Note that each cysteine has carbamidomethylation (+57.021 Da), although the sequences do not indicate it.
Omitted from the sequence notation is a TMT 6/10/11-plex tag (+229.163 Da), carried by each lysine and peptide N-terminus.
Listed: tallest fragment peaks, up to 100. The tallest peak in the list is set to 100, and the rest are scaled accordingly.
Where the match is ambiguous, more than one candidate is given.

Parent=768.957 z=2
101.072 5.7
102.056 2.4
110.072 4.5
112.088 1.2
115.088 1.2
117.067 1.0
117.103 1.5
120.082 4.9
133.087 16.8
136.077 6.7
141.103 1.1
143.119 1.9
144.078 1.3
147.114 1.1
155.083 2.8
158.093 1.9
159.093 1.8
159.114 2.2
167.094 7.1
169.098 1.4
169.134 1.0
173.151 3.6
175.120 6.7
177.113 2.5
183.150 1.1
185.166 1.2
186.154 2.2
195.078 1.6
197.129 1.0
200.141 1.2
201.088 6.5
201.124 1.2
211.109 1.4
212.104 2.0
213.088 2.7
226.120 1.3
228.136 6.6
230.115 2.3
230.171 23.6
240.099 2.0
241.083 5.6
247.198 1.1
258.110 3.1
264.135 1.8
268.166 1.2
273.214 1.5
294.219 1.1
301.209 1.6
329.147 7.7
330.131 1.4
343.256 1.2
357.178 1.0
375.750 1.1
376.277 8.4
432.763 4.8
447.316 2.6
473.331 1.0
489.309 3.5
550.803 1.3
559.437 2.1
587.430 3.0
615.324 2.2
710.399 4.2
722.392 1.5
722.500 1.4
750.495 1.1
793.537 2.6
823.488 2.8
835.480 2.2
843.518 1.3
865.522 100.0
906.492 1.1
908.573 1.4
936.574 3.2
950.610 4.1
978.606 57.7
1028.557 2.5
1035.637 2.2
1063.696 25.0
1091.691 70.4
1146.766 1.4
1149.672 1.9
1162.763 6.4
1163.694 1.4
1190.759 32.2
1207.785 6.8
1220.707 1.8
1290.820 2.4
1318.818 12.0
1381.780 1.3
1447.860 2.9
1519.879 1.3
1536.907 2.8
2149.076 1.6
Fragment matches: 101.072 is immonium Q, 102.056 is immonium E, 136.077 is immonium Y, 200.141 is int(VQ-CO), 201.088 is y2-H2O, 228.136 is int(VQ), 230.115 is int(QE-CO), 230.171 is whole tag, 240.099 is int(QE-H2O), 258.110 is int(QE), 329.147 is y3-H2O, 330.131 is y3-NH3, 357.178 is int(VQE), 559.437 is a1, 587.430 is b1, 722.500 is a2, 750.495 is b2, 865.522 is b3, 950.610 is a4, 978.606 is b4, 1063.696 is a5, 1091.691 is b5, 1162.763 is a6, 1190.759 is b6, 1290.820 is a7, 1318.818 is b7, 1447.860 is b8, 1536.907 is precursor
Putative IDs:
#1 KYDLIVQEA, 99%
Modifications: only the fixed ones
Formula: C65[13C]8H119N13[15N]2O20
Calculated monoisotopic mass: 1535.8965 Da
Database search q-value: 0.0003
From protein: Hypothetical outer membrane protein (H16_A2046, Q0KA25)
Residues: 145-153
Observed mass: 1535.899 Da
Specificity: one end was not made by the enzyme

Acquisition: The sample was taken from Cupriavidus necator H16. Recorded for this sample: strain: H16; material: cells. The proteins had been digested by trypsin. The instrument in this experiment was Q Exactive. Fragments with a clear isotope pattern were recalculated as singly charged ions.